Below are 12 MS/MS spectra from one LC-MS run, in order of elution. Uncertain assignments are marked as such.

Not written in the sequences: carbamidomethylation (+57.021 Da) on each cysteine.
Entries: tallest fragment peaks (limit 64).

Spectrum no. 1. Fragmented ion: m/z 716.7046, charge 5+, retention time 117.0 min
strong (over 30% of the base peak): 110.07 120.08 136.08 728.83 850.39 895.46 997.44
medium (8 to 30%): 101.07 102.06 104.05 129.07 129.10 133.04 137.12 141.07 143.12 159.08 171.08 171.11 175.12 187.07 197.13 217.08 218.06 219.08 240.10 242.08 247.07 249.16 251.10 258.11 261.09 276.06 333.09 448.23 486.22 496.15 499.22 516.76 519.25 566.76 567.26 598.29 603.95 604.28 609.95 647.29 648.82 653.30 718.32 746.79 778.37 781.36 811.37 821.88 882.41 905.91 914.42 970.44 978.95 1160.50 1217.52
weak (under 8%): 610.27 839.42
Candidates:
- ADSGRFFTDYGCDMEQGSVCTYHPGAVHCVR, probability 99%
PTMs: only the fixed ones | Protein match: Sushi domain-containing protein 2 (SUSD2, Q9UGT4) | Location: 322-352 | Precursor neutral mass: 3578.487 Da
Interpreted peaks:
101.07: imm(Q)
102.06: imm(E)
104.05: imm(M)
110.07: imm(H)
120.08: imm(F)
129.07: internal GA
133.04: imm(C(cam))
136.08: imm(Y)
143.12: internal AV-CO
159.08: a2
171.11: internal AV
175.12: y1
187.07: b2
217.08: internal TD
218.06: internal GC
219.08: internal DM-CO
240.10: internal EQ-H2O
247.07: internal DM
258.11: internal EQ
261.09: internal ME
276.06: internal CD
333.09: internal GCD
448.23: y8++
486.22: y12+++
496.15: internal DYGC
499.22: b9++
516.76: y9++
519.25: y13+++
567.26: y15+++
598.29: y10++
609.95: y16+++
648.82: y11++
728.83: y12++
746.79: b13++
778.37: y13++
781.36: b7
821.88: y14++
850.39: y15++
882.41: b8
895.46: y8
905.91: y16-NH3++
914.42: y16++
970.44: y17-NH3++
978.95: y17++
997.44: b9
1160.50: b10
1217.52: b11

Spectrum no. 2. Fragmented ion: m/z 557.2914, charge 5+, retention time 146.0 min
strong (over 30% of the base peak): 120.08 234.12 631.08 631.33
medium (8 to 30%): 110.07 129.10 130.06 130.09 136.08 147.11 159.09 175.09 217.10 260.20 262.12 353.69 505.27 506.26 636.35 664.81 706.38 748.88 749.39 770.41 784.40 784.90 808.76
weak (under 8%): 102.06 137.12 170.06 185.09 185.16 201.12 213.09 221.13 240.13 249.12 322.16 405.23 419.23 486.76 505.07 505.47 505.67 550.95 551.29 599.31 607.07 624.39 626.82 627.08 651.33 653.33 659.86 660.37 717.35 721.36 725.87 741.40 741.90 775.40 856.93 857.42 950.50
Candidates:
- NFPDLDRIVYVNEKEGGPN(+0.98)NHLLK, probability 70%
- NFPDLDRIVYVNEKEGGPNN(+0.98)HLLK, probability 10%
Protein match: Carboxypeptidase E (CPE, P16870) | Location: 190-213 | Precursor neutral mass: 2781.421 Da
Interpreted peaks, assuming the first:
102.06: imm(E)
110.07: imm(H)
120.08: imm(F)
129.10: y1-H2O
130.09: y1-NH3
136.08: imm(Y)
147.11: y1
185.09: internal PD-CO
213.09: internal PD
234.12: a2
260.20: y2
262.12: b2
505.07: y22^5
505.27: y22^5 iso1
505.47: y22^5 iso2
505.67: y22^5 iso3
624.39: y5
717.35: y13-NH3++
725.87: y13++
770.41: y20+++
775.40: y14++
808.76: y21+++
856.93: y15++
950.50: y9

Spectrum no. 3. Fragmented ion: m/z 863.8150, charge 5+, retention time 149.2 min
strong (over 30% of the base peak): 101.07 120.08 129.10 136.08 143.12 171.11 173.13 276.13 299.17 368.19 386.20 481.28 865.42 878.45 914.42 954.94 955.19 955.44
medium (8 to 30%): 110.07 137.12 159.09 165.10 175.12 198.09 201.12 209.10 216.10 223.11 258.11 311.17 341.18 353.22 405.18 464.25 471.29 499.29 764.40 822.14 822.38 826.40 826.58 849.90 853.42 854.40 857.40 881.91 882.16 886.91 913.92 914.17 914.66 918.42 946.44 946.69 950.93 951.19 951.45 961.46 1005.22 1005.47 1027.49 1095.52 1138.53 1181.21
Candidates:
- GLQSIFQEQGM(+15.99)AESVHTWQDHGYLATYTNKNGSFANLR, probability 90%
PTMs: oxidation on M11 | Protein match: Spermine synthase (SMS, P52788) | Location: 25-62 | Precursor neutral mass: 4314.039 Da
Interpreted peaks:
101.07: imm(Q)
110.07: imm(H)
120.08: imm(F)
136.08: imm(Y)
143.12: a2
159.09: imm(W)
171.11: b2
175.12: y1
299.17: b3
368.19: b4-H2O
386.20: b4
405.18: internal FQE
471.29: a5
481.28: b5-H2O
499.29: b5
764.40: y7
878.45: y8
1027.49: y27+++
1095.52: y29+++
1181.21: y31+++

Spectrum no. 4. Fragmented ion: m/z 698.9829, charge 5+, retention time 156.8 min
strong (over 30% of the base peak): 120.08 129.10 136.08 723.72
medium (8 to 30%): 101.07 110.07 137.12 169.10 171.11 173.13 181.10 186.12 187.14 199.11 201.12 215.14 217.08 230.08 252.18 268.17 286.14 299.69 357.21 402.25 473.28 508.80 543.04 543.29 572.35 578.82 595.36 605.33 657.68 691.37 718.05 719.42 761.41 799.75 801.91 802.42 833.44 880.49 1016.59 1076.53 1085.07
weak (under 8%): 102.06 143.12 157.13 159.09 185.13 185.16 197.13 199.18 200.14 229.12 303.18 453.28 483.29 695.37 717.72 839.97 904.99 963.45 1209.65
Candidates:
- GKPAVAALGDLTDLPTYEHIQTALSSKDGRLPR, probability 90%
PTMs: none | Protein match: Mitochondrial-processing peptidase subunit alpha (PMPCA, Q10713) | Location: 487-519 | Precursor neutral mass: 3489.878 Da
Interpreted peaks:
101.07: imm(Q)
102.06: imm(E)
110.07: imm(H)
136.08: imm(Y)
143.12: internal AV-CO
157.13: internal AL-CO
169.10: b2-NH3
171.11: internal AV
173.13: internal LS-CO
181.10: internal PT-H2O
185.13: internal AL
186.12: b2
187.14: internal LT-CO
197.13: internal LT-H2O
199.11: internal PT
201.12: internal LS
215.14: internal LT
217.08: internal TD
229.12: internal DL
268.17: internal PAV
286.14: internal LGD
299.69: y5++
357.21: y6++
453.28: b5
595.36: b7
605.33: b13++
657.68: y17+++
691.37: y18+++
695.37: precursor-H2O^5
723.72: y19+++
761.41: y20+++
799.75: y21+++
833.44: y22+++
839.97: y15++
880.49: b10
1085.07: y19++
1209.65: b13

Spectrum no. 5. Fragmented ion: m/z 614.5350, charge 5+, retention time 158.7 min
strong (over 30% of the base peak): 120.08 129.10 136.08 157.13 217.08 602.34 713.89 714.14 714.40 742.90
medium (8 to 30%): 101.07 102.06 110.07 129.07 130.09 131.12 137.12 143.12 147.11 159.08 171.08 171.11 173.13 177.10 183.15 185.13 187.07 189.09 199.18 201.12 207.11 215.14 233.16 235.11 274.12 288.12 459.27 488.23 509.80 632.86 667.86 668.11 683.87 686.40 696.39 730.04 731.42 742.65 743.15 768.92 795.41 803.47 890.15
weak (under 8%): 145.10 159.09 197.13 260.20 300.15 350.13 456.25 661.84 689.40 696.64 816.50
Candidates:
- TDAISEEKLREIFGLYGQTTGKGNVTLK, probability 90%
PTMs: none | Protein match: Small COPII coat GTPase SAR1A (SAR1A, Q9NR31) | Location: 139-166 | Precursor neutral mass: 3067.639 Da
Interpreted peaks:
101.07: imm(Q)
102.06: imm(E)
120.08: imm(F)
129.10: y1-H2O
130.09: y1-NH3
136.08: imm(Y)
147.11: y1
189.09: a2
217.08: b2
260.20: y2
288.12: b3
300.15: internal DAI
456.25: y13+++
459.27: y9++
488.23: b5
509.80: y10++
602.34: y12++
683.87: y13++
768.92: y15++
795.41: b14++
816.50: y8
890.15: y24+++

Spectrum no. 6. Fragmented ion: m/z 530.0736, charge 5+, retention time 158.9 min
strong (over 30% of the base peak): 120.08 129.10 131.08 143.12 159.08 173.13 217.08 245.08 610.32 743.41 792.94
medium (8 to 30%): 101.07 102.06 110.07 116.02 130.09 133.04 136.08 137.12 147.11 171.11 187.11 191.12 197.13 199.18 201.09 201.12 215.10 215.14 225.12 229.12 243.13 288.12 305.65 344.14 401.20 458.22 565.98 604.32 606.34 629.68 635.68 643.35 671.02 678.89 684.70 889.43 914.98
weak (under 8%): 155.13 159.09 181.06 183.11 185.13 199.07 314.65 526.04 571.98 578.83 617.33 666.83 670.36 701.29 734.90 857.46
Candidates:
- SAELGCTVDEVESLIKRHEAFQK, probability 99%
PTMs: only the fixed ones | Protein match: Spectrin beta chain, non-erythrocytic 2 (SPTBN2, O15020) | Location: 2038-2060 | Precursor neutral mass: 2645.332 Da
Interpreted peaks:
101.07: imm(Q)
102.06: imm(E)
110.07: imm(H)
120.08: imm(F)
129.10: y1-H2O
130.09: y1-NH3
131.08: a2
133.04: imm(C(cam))
143.12: internal LG-CO
147.11: y1
159.08: b2
171.11: internal LG
173.13: internal TV-CO
183.11: internal TV-H2O
187.11: internal VD-CO
199.07: internal ES-H2O
201.09: internal AE
201.12: internal TV
215.10: internal VD
215.14: internal EL-CO
217.08: internal ES
225.12: internal EL-H2O
229.12: internal EV
243.13: internal EL
245.08: internal DE
288.12: b3
344.14: internal VDE
401.20: b4
458.22: b5
571.98: y14+++
578.83: y9++
610.32: y15+++
643.35: y16+++
678.89: y11++
701.29: b7-H2O
734.90: y12-NH3++
743.41: y12++
792.94: y13++
857.46: y14++
914.98: y15++

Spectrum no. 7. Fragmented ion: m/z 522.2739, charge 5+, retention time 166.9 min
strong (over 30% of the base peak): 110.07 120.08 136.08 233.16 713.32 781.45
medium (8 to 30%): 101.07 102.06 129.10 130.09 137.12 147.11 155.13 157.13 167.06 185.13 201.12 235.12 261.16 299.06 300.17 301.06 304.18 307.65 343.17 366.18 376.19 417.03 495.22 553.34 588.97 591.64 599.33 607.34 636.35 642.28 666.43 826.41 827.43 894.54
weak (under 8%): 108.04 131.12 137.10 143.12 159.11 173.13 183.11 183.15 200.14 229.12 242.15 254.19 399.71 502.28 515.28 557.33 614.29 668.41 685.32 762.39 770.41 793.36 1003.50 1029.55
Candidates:
- DLHEFALQNLM(+15.99)HIGPLYPHAFK, probability 99%
PTMs: oxidation on M11 | Protein match: HEAT repeat-containing protein 5B (HEATR5B, Q9P2D3) | Location: 2001-2022 | Precursor neutral mass: 2606.333 Da
Interpreted peaks:
101.07: imm(Q)
102.06: imm(E)
110.07: imm(H)
120.08: imm(F)
129.10: y1-H2O
130.09: y1-NH3
136.08: imm(Y)
147.11: y1
157.13: internal AL-CO
183.11: y3++
185.13: internal AL
201.12: a2
229.12: b2
235.12: internal PH
242.15: internal LQ
300.17: y5++
366.18: b3
495.22: b4
502.28: y4
515.28: y9++
599.33: y5
642.28: b5
713.32: b6
762.39: y6
770.41: y13++
826.41: b7
827.43: y14++
1029.55: y9

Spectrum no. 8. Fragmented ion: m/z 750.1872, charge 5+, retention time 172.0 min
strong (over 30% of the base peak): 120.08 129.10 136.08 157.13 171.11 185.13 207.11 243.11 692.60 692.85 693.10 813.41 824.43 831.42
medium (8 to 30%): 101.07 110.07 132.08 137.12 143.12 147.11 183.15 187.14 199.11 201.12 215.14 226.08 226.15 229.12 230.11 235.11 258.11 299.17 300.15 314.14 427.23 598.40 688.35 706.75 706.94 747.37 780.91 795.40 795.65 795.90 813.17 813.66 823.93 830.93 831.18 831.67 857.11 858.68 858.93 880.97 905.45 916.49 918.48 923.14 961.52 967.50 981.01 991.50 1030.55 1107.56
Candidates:
- LANQAADYFGDAFKQCQYKDTLPKEVFPVLAAK, probability 90%
PTMs: only the fixed ones | Protein match: Programmed cell death 6-interacting protein (PDCD6IP, Q8WUM4) | Location: 216-248 | Precursor neutral mass: 3745.900 Da
Interpreted peaks:
101.07: imm(Q)
120.08: imm(F)
129.10: y1-H2O
136.08: imm(Y)
147.11: y1
157.13: a2
185.13: b2
201.12: y2-NH3
258.11: internal AAD
299.17: b3
314.14: internal ANQ
427.23: b4
598.40: y6
918.48: y24+++
967.50: y25+++
1107.56: y29+++

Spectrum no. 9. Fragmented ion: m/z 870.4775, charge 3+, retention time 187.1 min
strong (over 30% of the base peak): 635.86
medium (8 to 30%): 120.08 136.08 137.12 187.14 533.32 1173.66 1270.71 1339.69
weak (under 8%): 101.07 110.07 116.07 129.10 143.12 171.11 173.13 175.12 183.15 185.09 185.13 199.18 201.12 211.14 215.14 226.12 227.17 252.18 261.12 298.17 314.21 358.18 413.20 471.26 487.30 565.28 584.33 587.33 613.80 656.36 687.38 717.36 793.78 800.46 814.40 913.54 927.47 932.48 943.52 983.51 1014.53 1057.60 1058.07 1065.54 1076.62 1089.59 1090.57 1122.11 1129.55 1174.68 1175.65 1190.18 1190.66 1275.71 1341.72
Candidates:
- VNM(+15.99)KDLPSLDPLPPYILAEAQLR, probability 99%
PTMs: oxidation on M3 | Protein match: Cytoplasmic tRNA 2-thiolation protein 2 (CTU2, Q2VPK5) | Location: 468-490 | Precursor neutral mass: 2608.411 Da
Interpreted peaks:
101.07: imm(Q)
136.08: imm(Y)
173.13: internal SL-CO
175.12: y1
183.15: internal LP-CO
185.09: internal PS
185.13: internal LA
199.18: internal IL-CO
201.12: internal SL
211.14: internal LP
227.17: internal IL
261.12: internal PY
298.17: internal LPS
358.18: internal PPY
413.20: internal DLPS
471.26: internal LPPY
487.30: y4
565.28: b10++
587.33: y10++
613.80: b11++
635.86: y11++
687.38: y6
717.36: b6
800.46: y7
814.40: b7
913.54: y8
1014.53: b9
1076.62: y9
1129.55: b10
1173.66: y10
1270.71: y11
1339.69: b12

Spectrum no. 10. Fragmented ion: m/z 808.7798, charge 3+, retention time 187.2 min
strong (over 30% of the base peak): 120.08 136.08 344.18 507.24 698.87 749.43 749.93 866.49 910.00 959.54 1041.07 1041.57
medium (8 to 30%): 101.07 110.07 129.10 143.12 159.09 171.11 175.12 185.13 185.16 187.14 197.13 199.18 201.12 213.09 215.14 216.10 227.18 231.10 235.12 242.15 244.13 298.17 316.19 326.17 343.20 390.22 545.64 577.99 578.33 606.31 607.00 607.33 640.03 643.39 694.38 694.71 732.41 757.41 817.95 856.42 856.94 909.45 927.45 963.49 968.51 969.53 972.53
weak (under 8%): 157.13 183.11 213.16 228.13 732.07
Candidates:
- (+42.01)-STLYVSPHPDAFPSLRALIAAR, probability 90%
PTMs: acetylation on the N-terminus | Protein match: Valine--tRNA ligase (VARS1, P26640) | Location: 2-23 | Precursor neutral mass: 2423.318 Da
Interpreted peaks:
110.07: imm(H)
120.08: imm(F)
136.08: imm(Y)
157.13: internal AL-CO
175.12: y1
183.11: internal SL-H2O
185.13: internal AL
187.14: internal TL-CO
197.13: internal TL-H2O
199.18: internal LI-CO
201.12: internal SL
213.09: b2-H2O
215.14: internal TL
227.18: internal LI
231.10: b2
235.12: internal PH
298.17: internal PSL
316.19: a3
326.17: b3-H2O
344.18: b3
507.24: b4
606.31: b5
643.39: y12++
694.38: y19+++
694.71: y19+++ iso1
732.07: y20+++
732.41: y20+++ iso1
749.43: y14++
749.93: y14++ iso1
817.95: y15++
866.49: y16++
909.45: b8-H2O
910.00: y17++
927.45: b8
959.54: y18++
1041.07: y19++
1041.57: y19++ iso1

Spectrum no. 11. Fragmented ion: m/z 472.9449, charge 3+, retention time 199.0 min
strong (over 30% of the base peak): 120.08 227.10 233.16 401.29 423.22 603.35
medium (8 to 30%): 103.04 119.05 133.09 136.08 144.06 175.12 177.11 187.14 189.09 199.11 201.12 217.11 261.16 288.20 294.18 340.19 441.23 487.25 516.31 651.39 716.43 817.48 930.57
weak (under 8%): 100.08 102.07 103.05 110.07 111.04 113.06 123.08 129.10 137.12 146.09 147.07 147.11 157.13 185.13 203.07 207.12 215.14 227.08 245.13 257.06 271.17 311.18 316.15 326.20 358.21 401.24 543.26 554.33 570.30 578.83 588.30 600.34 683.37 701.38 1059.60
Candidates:
- FIPEITISDILR, probability 99%
PTMs: none | Protein match: L-2-hydroxyglutarate dehydrogenase, mitochondrial (L2HGDH, Q9H9P8) | Location: 388-399 | Precursor neutral mass: 1415.813 Da
Interpreted peaks:
120.08: imm(F)
175.12: y1
187.14: internal IT-CO
199.11: internal PE-CO
201.12: internal IS
203.07: internal SD
215.14: internal IT
227.10: internal PE
233.16: a2
261.16: b2
271.17: y2-NH3
288.20: y2
316.15: internal ISD
340.19: internal IPE
358.21: b3
401.29: y3
441.23: internal PEIT
487.25: b4
516.31: y4
578.83: y10++
600.34: b5
603.35: y5
701.38: b6
716.43: y6
817.48: y7
930.57: y8
1059.60: y9

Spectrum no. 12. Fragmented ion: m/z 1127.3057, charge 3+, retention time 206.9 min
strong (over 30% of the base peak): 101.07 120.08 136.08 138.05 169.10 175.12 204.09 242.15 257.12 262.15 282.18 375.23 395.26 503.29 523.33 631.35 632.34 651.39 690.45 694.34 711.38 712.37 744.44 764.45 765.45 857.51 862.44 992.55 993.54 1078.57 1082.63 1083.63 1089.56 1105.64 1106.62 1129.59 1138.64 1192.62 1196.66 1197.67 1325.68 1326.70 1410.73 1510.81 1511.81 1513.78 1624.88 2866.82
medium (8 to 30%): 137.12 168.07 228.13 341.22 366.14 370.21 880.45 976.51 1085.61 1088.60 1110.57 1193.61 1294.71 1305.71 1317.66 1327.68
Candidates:
- QVIQQN(+0.98)PALLPALLQQLGQENPQLLQQISR, probability 45%
- QVIQQ(+0.98)NPALLPALLQQLGQENPQLLQQISR, probability 30%
- QVIQ(+0.98)QNPALLPALLQQLGQENPQLLQQISR, probability 20%
Protein match: UV excision repair protein RAD23 homolog A (RAD23A, P54725) | Location: 246-275 | Precursor neutral mass: 3378.895 Da
Interpreted peaks, assuming the first:
101.07: a1
175.12: y1
228.13: b2
262.15: y2
282.18: internal PAL
341.22: b3
370.21: internal IQQ
375.23: y3
395.26: internal PALL
503.29: y4
523.33: internal PALLQ
631.35: y5
694.34: b6-H2O
744.44: y6
857.51: y7
862.44: b8-H2O
880.45: b8
976.51: b9-NH3
993.54: b9
1082.63: y9
1083.63: y9 iso1
1106.62: b10
1510.81: y13
1511.81: y27-NH3++

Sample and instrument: The sample under study is from Homo sapiens. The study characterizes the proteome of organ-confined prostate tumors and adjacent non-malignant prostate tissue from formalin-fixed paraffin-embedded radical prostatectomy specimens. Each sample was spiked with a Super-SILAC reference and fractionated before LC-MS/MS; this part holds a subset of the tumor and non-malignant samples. The sample: material: prostate tissue (FFPE radical prostatectomy); extract: whole cell protein extract, SAX fractionated; method: Super-SILAC spike-in reference, Q Exactive. The protease used was trypsin. Note that fragmentation was by HCD.